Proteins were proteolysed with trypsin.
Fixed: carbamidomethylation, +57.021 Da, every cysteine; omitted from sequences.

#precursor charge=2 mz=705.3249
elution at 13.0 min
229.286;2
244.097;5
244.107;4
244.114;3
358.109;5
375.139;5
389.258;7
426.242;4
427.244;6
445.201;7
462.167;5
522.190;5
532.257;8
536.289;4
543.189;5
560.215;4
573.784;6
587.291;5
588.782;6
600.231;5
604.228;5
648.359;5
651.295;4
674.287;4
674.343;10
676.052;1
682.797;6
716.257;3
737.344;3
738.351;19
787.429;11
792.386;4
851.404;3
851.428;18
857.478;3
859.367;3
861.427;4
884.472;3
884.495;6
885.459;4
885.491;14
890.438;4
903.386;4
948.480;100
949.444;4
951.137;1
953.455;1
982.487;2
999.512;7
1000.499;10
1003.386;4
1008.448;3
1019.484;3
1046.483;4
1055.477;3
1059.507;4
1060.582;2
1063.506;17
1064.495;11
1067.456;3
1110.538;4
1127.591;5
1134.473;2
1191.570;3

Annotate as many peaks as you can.
389.26 -> y3, 536.29 -> y4, 738.35 -> y6, 851.43 -> y7, 948.48 -> y8, 1063.51 -> y9, 532.26 -> y9^2, 1191.57 -> y10, 462.17 -> b4, 1134.47 -> b10, 674.34 -> y6-CH4SO, 787.43 -> y7-CH4SO, 999.51 -> y9-CH4SO, 1046.48 -> y9-NH3, 587.29 -> y10-H2O^2, 1003.39 -> b9-H2O

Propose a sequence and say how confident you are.
SMQDPISDM(ox)LTR 99%